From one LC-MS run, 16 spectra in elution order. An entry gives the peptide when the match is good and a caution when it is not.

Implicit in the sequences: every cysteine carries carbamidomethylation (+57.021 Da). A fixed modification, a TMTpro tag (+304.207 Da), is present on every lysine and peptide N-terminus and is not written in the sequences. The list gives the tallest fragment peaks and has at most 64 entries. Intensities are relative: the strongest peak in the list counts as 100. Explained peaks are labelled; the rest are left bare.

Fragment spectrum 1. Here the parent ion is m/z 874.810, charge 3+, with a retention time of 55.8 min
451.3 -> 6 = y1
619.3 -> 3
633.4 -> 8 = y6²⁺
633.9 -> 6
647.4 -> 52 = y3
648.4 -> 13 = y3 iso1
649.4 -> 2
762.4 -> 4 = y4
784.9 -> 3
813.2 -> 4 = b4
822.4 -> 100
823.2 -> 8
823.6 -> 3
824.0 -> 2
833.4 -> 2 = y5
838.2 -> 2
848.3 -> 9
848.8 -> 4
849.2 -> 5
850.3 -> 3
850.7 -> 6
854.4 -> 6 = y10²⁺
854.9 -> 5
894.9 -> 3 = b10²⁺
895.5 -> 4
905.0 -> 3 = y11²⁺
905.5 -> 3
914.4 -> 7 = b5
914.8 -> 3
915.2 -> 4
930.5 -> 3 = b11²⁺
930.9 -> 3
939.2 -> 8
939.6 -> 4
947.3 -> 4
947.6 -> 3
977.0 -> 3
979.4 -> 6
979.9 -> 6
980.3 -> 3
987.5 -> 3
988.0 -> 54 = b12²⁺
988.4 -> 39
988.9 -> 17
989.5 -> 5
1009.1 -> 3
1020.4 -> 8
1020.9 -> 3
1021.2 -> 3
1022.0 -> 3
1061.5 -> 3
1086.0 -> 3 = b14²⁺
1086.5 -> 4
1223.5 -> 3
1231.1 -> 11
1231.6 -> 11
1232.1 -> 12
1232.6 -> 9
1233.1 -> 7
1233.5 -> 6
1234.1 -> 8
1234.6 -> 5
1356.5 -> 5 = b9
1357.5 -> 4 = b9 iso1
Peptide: NCYATPTEDKADPVK picked at isotope +1 (prob. 99%)
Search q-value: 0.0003; Stretches of unproven order: N1-A4, P6-D9, P13-V14

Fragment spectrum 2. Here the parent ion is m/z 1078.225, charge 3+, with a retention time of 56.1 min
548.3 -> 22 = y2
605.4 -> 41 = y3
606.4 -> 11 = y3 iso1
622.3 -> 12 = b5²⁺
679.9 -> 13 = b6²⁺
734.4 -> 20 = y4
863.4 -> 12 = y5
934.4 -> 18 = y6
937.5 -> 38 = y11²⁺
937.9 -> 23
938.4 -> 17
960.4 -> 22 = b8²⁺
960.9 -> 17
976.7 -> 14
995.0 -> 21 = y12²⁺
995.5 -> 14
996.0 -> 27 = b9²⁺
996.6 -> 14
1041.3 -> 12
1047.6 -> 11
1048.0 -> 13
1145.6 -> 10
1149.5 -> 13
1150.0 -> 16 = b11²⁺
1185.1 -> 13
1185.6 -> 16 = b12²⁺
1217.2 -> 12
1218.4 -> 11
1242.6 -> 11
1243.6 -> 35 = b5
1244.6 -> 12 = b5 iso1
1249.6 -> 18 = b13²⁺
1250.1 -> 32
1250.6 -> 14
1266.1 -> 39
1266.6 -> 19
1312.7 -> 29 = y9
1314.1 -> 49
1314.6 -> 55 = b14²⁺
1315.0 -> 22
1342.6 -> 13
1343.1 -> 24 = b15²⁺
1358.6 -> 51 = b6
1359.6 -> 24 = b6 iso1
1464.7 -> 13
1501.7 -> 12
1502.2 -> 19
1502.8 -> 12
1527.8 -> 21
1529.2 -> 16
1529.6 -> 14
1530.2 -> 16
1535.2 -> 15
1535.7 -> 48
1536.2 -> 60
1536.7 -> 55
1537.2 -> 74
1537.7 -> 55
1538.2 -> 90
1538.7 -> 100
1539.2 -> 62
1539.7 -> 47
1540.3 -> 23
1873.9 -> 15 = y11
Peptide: CCKADDKEACFAEEGPK picked at isotope +1 (prob. 99%)
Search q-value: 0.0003; Stretches of unproven order: C1-D5, K7-E8, C10-F11, P16-K17

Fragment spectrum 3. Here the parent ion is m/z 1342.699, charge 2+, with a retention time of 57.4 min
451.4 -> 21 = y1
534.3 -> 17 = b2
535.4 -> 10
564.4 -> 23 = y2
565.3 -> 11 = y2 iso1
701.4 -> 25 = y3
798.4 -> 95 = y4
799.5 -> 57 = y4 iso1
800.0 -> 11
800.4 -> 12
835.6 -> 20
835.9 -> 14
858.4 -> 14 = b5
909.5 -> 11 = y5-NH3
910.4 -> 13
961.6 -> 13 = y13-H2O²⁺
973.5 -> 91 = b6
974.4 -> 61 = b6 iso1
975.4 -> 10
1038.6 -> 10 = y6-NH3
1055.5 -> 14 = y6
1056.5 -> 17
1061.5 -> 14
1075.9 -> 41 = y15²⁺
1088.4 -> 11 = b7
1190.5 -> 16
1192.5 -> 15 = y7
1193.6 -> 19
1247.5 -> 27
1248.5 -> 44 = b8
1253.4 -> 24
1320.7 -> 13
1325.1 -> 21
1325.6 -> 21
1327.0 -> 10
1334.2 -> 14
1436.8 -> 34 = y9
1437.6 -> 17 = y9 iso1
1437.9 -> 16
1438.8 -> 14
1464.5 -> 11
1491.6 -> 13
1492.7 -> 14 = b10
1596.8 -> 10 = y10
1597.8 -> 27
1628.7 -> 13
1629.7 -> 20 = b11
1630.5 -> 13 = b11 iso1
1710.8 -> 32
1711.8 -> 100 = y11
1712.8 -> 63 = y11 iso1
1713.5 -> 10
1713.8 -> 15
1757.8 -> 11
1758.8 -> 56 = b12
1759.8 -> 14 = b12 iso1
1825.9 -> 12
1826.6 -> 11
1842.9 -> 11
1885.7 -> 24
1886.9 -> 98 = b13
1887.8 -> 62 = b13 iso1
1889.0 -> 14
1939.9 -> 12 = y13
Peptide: TQPNLDN[+0.9840]CPFHEQPHLK (prob. 40%) or TQPNLDNCPFHEQPHLK picked at isotope +1 (prob. 30%) or TQPNLDNCPFHEQ[+0.9840]PHLK (prob. 10%)
Deamidation and a 13C precursor both add about 1 Da.

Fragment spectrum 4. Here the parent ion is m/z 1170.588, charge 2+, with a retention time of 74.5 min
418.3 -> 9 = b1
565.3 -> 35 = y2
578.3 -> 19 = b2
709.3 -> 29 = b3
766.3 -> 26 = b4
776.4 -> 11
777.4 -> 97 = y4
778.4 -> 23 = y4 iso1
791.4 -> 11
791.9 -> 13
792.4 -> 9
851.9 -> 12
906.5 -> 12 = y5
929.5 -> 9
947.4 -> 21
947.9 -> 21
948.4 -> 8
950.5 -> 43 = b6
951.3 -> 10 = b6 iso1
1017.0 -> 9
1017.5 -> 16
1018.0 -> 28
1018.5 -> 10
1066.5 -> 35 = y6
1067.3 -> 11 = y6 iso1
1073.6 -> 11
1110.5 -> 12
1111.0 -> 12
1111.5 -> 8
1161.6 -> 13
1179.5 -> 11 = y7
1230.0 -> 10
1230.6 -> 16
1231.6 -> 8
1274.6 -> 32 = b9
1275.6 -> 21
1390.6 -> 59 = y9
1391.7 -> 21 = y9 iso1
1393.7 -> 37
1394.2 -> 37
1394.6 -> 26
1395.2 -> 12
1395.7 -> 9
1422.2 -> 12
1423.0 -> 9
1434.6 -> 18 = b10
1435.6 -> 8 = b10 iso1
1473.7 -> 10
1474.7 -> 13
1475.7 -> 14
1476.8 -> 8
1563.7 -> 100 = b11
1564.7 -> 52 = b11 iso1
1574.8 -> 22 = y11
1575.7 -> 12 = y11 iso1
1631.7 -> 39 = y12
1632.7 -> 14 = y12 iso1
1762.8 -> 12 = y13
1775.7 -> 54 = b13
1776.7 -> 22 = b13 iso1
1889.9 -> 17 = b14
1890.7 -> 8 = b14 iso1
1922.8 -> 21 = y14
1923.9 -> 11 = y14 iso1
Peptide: LCMGPSPNLCEPN[+0.9840]NK (prob. 98%)
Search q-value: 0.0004; Stretches of unproven order: P5-S6, P7-N8, P12-N13

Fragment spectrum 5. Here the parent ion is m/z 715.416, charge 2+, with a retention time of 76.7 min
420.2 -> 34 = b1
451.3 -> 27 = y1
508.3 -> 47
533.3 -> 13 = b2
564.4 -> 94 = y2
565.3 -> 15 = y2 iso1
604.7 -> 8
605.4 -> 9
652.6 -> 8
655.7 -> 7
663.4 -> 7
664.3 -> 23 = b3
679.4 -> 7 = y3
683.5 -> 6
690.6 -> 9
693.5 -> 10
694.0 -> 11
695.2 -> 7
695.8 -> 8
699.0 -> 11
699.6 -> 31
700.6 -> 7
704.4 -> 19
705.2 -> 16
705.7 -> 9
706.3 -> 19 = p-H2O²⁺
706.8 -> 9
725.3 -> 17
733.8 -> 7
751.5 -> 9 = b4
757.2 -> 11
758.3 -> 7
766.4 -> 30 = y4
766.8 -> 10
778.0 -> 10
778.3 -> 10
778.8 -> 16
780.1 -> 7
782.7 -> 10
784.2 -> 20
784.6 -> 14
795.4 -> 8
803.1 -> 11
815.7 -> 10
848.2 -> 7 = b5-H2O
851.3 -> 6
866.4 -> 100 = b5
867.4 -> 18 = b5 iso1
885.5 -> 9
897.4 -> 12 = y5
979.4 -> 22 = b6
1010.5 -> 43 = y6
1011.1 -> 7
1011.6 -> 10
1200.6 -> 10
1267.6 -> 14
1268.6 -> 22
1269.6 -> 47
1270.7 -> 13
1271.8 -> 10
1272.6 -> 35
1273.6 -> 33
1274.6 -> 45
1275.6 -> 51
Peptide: DLMSDLK (prob. 98%)
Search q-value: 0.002; Stretches of unproven order: none

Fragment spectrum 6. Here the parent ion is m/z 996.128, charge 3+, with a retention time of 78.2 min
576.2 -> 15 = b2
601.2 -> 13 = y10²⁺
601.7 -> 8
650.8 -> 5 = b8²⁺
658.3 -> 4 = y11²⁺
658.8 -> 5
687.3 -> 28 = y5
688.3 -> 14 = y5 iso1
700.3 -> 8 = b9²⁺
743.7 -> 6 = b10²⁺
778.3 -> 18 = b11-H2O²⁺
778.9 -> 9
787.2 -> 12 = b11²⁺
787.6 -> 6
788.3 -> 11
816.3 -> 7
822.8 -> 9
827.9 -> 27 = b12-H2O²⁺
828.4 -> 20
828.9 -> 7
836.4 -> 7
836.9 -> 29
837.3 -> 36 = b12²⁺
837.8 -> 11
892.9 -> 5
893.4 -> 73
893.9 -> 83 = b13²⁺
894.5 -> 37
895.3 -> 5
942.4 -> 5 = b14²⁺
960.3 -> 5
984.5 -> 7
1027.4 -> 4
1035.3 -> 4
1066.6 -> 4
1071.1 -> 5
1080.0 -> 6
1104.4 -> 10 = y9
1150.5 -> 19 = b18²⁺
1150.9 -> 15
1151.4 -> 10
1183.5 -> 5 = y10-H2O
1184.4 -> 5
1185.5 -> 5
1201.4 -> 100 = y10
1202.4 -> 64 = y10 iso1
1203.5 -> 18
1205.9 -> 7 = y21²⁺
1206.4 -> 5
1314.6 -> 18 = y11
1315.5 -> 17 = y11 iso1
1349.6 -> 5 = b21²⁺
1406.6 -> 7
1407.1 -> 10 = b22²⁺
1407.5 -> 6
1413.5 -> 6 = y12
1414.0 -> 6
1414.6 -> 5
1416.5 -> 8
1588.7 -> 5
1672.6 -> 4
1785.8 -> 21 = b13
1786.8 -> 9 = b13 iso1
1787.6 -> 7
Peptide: RDPCGCYSVSSVLPGCAEPWN[+0.9840]NR (prob. 60%) or RDPCGCYSVSSVLPGCAEPWNN[+0.9840]R (prob. 35%)
The fragments leave the site open.

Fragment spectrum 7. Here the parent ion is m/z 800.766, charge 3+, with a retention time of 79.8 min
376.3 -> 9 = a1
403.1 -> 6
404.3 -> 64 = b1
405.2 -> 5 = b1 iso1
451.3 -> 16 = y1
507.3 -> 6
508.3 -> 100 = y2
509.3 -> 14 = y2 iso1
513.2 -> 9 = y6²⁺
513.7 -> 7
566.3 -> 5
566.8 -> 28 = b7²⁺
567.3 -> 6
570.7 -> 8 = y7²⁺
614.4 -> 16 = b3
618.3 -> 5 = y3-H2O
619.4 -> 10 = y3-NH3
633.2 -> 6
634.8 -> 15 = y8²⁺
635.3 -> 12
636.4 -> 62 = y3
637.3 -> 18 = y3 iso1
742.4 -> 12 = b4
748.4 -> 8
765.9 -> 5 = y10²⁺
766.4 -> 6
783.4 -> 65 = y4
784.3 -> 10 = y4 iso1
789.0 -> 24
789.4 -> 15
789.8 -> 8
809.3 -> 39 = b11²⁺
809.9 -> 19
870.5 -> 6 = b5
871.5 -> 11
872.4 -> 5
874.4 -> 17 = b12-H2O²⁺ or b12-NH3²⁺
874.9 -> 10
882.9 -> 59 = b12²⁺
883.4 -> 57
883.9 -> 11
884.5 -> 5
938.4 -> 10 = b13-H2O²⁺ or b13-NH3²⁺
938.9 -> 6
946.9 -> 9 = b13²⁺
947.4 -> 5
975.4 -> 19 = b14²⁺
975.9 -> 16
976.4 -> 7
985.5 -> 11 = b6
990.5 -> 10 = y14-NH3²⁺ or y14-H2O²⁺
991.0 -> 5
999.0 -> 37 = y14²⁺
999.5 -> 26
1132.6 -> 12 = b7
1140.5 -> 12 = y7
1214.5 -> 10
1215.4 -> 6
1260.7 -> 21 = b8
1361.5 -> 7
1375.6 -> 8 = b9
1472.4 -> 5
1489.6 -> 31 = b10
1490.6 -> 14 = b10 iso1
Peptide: VPLQQN[+0.9840]FQDNQFQGK (prob. 75%) or VPLQQ[+0.9840]NFQDNQFQGK (prob. 20%)
The fragments leave the site open.

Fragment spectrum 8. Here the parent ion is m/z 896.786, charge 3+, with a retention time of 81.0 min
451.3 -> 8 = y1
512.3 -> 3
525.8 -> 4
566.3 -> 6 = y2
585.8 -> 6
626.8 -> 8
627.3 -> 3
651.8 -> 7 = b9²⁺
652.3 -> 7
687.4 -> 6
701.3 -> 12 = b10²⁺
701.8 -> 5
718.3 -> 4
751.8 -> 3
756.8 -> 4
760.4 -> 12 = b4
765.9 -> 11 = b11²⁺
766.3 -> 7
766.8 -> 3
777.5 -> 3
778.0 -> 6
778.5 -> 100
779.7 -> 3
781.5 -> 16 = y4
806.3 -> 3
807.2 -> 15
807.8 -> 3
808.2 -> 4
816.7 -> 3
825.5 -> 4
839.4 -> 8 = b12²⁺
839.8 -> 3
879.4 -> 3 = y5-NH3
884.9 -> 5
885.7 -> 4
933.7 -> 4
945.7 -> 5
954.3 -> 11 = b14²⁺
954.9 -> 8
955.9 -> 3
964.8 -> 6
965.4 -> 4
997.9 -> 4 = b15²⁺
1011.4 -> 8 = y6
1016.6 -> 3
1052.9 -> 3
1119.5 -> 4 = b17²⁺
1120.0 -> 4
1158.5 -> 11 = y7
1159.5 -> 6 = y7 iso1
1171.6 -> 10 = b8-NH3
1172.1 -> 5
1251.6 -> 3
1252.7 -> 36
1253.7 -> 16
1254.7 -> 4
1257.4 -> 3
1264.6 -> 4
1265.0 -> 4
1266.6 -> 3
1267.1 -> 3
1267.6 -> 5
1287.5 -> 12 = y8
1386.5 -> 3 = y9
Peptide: ILNN[+0.9840]GHSFNVEFDDSQDK (prob. 80%) or ILNNGHSFN[+0.9840]VEFDDSQDK (prob. 5%) or ILN[+0.9840]NGHSFNVEFDDSQDK (prob. 5%)
The fragments leave the site open.

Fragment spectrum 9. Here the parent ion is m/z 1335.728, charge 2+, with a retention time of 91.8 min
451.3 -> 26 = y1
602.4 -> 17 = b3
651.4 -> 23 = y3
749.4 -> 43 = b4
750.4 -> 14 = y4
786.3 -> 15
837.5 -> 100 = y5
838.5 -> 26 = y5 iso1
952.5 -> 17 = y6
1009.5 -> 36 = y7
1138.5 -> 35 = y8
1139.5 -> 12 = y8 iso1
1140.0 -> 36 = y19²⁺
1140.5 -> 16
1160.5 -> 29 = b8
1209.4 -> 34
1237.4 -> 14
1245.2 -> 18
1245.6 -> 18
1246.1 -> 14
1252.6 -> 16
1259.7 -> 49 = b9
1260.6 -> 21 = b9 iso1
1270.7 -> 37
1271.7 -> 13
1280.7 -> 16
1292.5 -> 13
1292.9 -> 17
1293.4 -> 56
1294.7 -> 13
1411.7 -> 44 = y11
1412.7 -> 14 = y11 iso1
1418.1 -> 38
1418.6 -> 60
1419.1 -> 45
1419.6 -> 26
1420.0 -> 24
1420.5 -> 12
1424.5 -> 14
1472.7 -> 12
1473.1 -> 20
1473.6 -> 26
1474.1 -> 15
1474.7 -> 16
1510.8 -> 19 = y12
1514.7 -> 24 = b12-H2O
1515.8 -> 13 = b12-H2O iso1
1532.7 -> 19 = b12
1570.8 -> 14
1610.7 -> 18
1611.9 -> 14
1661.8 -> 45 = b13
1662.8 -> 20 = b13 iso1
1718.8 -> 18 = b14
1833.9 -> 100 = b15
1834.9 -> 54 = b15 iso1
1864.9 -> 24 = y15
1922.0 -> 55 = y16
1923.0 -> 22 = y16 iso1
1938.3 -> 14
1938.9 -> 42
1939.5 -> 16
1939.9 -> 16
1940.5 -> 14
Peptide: SPIFGPQEVSSVEGN[+0.9840]SVSIK (prob. 99%)
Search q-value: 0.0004; Protein: Polymeric immunoglobulin receptor (PIGR, F6WY82); Location: 20-39; Stretches of unproven order: P2-I3, P6-E8, S10-V12, S18-I19

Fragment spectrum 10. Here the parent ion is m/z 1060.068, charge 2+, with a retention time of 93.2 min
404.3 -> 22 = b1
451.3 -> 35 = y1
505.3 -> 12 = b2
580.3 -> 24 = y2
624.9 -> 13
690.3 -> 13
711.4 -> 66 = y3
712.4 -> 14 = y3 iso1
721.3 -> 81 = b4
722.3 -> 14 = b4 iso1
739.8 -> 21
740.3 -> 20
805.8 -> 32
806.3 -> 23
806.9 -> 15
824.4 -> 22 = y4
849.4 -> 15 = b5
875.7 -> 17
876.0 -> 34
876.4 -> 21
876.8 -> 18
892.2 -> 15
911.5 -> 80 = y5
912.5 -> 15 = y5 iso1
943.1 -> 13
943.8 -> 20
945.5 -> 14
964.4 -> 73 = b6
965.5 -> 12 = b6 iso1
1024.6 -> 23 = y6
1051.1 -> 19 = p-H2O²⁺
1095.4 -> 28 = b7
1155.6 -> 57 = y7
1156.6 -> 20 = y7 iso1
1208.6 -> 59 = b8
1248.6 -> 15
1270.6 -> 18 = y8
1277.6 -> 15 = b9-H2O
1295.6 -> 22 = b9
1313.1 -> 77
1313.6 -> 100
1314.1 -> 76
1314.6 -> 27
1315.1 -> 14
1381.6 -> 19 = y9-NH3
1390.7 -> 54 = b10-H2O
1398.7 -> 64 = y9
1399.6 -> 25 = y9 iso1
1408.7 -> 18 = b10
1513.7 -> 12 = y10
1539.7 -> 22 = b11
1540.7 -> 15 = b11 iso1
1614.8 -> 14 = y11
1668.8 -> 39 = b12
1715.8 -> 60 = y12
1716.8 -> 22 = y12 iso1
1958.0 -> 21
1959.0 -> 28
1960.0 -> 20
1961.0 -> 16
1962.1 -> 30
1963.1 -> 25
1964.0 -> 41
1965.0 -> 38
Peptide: VTTN[+0.9840]QDMLSIMEK (prob. 98%)
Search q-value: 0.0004; Stretches of unproven order: none

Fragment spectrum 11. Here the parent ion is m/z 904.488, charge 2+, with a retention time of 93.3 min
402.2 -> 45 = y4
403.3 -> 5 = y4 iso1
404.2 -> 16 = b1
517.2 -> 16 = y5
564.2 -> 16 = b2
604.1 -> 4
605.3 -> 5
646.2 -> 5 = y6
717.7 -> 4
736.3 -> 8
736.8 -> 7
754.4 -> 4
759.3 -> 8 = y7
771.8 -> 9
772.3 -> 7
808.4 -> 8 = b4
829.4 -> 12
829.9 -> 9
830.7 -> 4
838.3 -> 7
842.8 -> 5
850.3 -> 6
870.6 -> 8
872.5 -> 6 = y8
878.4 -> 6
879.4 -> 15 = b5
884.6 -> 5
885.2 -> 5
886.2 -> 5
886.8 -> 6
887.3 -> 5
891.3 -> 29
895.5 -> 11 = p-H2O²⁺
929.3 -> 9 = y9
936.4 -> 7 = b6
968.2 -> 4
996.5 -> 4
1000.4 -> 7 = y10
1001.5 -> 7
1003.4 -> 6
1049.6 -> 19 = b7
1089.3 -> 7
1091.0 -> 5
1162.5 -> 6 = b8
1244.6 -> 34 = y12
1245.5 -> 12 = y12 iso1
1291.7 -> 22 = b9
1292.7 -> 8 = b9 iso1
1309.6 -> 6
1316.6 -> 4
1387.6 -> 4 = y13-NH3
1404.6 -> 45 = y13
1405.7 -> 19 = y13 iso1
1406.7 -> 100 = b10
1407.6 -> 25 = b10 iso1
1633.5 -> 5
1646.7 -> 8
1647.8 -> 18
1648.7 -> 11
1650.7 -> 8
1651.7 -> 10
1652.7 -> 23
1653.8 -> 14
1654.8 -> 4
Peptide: VCPFAGILEN[+0.9840]GAVR (prob. 98%)
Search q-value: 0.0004; Stretches of unproven order: P3-F4, G11-R14

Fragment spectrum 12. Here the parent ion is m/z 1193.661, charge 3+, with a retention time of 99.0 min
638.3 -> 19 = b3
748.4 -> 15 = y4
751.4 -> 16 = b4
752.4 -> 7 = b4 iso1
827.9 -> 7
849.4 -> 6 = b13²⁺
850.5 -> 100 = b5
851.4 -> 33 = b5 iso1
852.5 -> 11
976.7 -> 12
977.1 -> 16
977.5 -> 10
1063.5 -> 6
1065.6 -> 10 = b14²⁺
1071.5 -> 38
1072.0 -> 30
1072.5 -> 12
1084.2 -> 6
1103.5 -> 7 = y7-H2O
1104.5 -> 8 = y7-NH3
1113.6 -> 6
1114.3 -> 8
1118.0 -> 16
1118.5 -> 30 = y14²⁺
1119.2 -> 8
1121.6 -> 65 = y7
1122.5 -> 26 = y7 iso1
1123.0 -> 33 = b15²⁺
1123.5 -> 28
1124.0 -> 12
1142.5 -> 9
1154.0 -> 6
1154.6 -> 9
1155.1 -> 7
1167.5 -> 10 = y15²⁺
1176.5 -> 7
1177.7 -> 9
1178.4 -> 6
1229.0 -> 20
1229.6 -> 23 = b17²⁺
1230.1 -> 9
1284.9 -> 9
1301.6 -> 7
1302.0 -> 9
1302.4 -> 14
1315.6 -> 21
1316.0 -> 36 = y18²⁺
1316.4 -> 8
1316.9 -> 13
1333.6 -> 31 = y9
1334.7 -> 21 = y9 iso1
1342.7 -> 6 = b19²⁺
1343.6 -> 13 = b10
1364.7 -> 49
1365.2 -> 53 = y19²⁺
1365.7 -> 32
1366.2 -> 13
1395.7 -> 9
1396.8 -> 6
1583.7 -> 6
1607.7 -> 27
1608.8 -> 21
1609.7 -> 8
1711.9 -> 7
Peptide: AFDLVPPEAVPEQKDPDPEFPTVK picked at isotope +1 (prob. 90%)
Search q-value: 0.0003; Stretches of unproven order: A1-D3, P7-A9, P11-Q13, P16-D17, P18-E19, P21-K24

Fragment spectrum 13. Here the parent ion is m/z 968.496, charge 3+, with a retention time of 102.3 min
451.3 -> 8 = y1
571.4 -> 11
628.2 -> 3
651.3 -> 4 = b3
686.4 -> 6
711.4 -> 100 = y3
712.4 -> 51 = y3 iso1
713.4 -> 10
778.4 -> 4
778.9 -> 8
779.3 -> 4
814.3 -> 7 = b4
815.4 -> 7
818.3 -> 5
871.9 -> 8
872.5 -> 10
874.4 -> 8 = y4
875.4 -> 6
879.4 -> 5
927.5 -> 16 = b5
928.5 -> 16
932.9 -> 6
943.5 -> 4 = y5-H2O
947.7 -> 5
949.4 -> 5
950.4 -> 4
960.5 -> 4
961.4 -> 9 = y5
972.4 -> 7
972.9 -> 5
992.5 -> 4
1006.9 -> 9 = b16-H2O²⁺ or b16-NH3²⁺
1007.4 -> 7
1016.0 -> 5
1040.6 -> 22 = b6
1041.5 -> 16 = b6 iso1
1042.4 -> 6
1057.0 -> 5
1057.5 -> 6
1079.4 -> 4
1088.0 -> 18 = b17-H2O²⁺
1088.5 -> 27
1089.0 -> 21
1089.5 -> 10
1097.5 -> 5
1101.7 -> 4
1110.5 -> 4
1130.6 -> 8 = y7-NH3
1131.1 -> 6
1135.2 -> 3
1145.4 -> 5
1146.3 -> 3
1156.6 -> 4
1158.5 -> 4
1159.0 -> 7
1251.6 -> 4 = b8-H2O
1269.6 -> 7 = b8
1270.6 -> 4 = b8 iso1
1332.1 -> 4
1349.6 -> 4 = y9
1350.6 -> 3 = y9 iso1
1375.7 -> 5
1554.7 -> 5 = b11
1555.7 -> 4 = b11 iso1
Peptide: AFQYIIDNN[+0.9840]GIDSDASYPYK (prob. 60%) or AFQYIIDN[+0.9840]NGIDSDASYPYK (prob. 10%)
The fragments leave the site open.

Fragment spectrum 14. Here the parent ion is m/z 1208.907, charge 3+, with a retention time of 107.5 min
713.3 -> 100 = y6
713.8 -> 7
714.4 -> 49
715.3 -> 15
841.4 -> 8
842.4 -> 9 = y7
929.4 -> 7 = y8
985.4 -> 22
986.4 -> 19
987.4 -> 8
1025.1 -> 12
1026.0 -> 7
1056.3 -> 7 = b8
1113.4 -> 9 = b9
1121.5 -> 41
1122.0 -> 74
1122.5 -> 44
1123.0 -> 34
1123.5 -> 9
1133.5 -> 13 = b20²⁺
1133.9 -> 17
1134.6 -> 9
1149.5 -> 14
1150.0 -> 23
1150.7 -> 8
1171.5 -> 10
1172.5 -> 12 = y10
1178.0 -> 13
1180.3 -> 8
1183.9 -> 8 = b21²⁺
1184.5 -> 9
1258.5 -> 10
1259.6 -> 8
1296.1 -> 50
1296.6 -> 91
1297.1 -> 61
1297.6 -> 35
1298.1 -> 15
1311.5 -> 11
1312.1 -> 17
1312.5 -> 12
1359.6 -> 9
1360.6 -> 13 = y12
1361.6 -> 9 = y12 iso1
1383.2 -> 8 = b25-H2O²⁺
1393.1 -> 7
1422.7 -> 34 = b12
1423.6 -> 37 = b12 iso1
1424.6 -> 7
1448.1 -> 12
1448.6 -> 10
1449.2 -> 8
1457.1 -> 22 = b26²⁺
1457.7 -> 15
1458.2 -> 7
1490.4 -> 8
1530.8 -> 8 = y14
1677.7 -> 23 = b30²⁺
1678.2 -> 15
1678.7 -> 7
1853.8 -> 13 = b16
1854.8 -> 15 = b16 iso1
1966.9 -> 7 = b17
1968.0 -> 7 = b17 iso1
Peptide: STCSGDSGGPLVCDGVLQGITSWGSQ[+0.9840]PCALPR (prob. 40%)

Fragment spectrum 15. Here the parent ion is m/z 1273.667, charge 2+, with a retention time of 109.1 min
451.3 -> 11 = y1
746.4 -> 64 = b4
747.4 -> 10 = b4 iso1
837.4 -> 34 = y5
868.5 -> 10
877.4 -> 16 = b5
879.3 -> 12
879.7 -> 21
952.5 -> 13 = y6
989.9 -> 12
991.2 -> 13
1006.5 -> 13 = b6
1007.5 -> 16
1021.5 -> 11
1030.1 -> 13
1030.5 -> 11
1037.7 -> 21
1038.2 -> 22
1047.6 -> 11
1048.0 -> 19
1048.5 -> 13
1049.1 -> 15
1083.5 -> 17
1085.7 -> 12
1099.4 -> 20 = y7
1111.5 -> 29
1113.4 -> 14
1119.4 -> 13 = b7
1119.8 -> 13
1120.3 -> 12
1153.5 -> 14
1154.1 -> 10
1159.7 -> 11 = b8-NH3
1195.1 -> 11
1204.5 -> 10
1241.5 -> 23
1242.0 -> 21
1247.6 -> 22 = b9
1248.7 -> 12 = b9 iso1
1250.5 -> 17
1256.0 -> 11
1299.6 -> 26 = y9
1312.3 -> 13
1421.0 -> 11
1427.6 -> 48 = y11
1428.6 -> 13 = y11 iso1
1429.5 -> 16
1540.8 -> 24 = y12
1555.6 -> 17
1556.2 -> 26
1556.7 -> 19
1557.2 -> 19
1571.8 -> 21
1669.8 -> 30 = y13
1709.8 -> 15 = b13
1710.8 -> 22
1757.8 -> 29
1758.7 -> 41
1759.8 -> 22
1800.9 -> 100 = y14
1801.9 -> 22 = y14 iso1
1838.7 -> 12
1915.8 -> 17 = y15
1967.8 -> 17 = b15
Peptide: VLNN[+0.9840]MEIGASLFDEEGAK (prob. 80%) or VLN[+0.9840]NMEIGASLFDEEGAK (prob. 15%)
The fragments leave the site open.

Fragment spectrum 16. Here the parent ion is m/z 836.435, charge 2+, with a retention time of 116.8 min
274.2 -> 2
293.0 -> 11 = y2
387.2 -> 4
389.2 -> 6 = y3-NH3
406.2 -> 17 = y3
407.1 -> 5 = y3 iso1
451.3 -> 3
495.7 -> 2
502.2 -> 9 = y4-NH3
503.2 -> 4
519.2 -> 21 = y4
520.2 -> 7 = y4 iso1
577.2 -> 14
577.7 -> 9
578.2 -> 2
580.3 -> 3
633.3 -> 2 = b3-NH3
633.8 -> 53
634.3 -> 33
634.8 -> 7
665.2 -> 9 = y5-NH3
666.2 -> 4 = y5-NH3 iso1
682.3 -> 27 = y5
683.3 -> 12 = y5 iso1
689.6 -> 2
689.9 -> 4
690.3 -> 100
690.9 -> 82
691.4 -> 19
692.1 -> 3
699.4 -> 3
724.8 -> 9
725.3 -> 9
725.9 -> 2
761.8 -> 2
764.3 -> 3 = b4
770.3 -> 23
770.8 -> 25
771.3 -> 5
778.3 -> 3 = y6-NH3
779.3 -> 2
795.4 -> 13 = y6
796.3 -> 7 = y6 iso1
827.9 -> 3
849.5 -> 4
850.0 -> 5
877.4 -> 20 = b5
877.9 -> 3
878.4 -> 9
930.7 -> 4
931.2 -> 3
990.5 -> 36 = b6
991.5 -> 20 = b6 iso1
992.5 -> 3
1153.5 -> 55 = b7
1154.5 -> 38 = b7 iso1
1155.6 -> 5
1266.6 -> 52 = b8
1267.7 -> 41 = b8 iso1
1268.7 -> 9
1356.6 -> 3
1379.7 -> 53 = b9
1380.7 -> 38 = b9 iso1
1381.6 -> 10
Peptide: SEENILYLLCN (prob. 99%)
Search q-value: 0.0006; Protein: Protein-glutamine gamma-glutamyltransferase 4 (TGM4, A0A5F8AHV0); Location: 129-139; Stretches of unproven order: S1-N4, C10-N11

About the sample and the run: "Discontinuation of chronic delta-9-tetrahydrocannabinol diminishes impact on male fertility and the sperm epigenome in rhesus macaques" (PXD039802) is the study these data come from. The material is from Macaca mulatta. Conditions of this sample: run type: fraction series; material: seminal fluid; mixed conditions: pre-THC, moderate THC, heavy THC and post-discontinuation samples plus pooled reference. The proteins underwent trypsin digestion. Acquired on Orbitrap Fusion. Fragments were measured at unit resolution, so match them within 0.5 m/z.